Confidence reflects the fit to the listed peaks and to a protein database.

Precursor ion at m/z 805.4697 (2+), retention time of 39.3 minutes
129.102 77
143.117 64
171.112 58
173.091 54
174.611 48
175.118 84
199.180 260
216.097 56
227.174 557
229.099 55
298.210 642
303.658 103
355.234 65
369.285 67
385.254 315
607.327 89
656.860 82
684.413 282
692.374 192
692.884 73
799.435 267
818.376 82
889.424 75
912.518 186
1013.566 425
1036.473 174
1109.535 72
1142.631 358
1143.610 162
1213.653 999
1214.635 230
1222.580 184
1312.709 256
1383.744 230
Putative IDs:
1. LLAVAETIDNGKPLR (99%)
Calculated monoisotopic mass: 1608.9199 Da
Precursor error: +3.1 ppm
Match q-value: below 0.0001
Neutral mass: 1608.925 Da
Fragment annotation: AV-CO internal (143.12); AV internal (171.11); y1 (175.12); a2 (199.18); b2 (227.17); b3 (298.21); LAVA internal (355.23); y3 (385.25); y11 2+ (607.33); y12 2+ (656.86); y6 (684.41); y13 2+ (692.37); y7 (799.44); y8 (912.52); y9 (1013.57); y11 (1213.65); y12 (1312.71); y13 (1383.74)

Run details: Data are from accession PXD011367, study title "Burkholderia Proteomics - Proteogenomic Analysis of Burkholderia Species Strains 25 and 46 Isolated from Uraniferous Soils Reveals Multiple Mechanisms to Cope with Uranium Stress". Species of origin: Burkholderia sp. H5.7(2011). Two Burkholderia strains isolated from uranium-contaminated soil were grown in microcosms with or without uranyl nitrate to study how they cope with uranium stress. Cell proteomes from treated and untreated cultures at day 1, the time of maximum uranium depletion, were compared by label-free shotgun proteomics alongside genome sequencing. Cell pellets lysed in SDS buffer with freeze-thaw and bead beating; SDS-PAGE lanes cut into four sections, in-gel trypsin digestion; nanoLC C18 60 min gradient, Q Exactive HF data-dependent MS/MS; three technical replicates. Protein cleavage by trypsin.